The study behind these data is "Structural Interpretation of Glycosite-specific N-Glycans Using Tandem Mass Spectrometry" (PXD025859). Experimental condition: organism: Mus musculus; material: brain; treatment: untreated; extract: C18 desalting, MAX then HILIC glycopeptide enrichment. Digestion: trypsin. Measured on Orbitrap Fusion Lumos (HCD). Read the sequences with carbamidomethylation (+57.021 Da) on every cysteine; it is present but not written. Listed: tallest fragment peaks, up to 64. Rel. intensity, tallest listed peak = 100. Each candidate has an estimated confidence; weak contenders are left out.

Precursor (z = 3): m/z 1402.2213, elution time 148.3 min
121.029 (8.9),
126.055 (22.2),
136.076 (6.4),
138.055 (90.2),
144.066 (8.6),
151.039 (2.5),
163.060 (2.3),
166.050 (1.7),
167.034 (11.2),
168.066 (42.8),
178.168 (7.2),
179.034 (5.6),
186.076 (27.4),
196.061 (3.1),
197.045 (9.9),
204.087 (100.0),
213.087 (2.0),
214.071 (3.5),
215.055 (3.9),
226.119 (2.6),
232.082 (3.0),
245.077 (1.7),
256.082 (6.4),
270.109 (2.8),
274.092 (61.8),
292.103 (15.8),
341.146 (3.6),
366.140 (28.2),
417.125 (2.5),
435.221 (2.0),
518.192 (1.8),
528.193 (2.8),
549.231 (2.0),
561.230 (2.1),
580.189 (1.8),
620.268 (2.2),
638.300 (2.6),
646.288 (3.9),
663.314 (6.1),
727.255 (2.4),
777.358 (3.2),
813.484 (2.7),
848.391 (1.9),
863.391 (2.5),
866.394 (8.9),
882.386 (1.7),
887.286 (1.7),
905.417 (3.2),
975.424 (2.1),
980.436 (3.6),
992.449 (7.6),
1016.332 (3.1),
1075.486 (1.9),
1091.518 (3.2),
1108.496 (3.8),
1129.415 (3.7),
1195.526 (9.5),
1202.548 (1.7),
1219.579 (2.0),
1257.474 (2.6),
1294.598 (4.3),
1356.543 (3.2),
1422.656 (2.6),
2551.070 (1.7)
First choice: none found
Neutral mass: 4203.642 Da